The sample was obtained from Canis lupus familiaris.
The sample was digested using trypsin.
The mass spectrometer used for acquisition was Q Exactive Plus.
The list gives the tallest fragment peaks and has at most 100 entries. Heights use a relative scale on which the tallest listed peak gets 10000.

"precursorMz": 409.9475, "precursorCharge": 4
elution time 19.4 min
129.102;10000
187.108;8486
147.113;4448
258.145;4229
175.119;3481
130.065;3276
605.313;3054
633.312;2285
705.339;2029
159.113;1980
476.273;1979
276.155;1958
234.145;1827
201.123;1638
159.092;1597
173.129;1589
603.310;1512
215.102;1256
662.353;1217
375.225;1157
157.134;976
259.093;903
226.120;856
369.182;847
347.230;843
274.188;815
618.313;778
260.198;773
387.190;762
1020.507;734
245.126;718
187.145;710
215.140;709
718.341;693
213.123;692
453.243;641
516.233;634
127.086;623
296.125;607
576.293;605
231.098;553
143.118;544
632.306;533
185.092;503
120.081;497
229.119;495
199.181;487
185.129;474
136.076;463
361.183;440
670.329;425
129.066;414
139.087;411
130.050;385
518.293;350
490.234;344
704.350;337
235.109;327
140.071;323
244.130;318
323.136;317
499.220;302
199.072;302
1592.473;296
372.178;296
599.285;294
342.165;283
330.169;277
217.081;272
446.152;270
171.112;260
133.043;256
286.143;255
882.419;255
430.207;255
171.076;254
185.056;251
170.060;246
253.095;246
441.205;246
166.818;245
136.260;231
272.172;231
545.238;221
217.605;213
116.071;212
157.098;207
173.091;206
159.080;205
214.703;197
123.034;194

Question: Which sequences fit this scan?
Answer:
  KEEETDDKWTVEK - confident

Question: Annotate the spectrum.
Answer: y1-H2O (129.102); y1 (147.113); b2 (258.145); y4 (476.273); y2 (276.155); imm(W) (159.092); y5 (662.353); y3 (375.225); b3-H2O (369.182); b3 (387.190); y8 (1020.507); y7(2+) (453.243); b4 (516.233); b3-H2O(2+) (185.092); int(TVE) (330.169); int(DKW) (430.207); int(DDKW) (545.238)

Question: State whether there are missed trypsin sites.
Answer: missed=2; after K1 and K8.